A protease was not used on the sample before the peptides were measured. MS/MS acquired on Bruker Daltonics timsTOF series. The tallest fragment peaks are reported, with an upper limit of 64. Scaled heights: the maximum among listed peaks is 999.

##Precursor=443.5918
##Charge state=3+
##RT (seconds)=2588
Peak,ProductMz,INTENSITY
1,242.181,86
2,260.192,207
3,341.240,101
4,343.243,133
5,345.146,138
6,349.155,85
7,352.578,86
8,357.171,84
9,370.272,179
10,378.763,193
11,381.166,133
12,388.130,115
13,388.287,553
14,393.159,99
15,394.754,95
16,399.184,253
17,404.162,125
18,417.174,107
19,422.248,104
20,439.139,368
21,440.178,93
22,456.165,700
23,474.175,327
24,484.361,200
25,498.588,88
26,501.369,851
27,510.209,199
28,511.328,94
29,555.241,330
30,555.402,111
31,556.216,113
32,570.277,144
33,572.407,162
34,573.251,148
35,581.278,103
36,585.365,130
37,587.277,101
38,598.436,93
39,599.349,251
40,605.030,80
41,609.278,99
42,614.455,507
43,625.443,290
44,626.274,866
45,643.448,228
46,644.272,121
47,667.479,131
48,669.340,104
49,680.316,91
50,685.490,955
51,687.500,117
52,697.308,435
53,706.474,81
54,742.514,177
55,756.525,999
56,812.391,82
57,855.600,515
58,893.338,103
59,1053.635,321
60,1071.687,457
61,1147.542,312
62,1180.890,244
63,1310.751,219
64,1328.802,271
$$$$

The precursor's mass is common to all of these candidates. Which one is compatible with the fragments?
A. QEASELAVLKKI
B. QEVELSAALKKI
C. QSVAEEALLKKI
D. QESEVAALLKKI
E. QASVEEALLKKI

Which one? D, QESEVAALLKKI. b and y ions matched: 5 for A, 8 for B, 8 for C, 15 for D and 8 for E.

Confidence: 0.99
What each peak is: 756.525 y7, 685.490 y6, 626.274 b6-H2O, 501.369 y4, 456.165 b4-H2O, 388.287 y3, 855.600 y8, 614.455 y5, 1071.687 y10, 697.308 b7-H2O, 555.241 b5-H2O, 474.175 b4, 1053.635 y10-H2O, 599.349 b11^2+, 260.192 y2, 484.361 y4-NH3, 378.763 y7^2+, 370.272 y7-NH3^2+, 573.251 b5, 345.146 b3, 343.243 y6^2+, 644.272 b6, 556.216 b5-NH3, 242.181 y2-H2O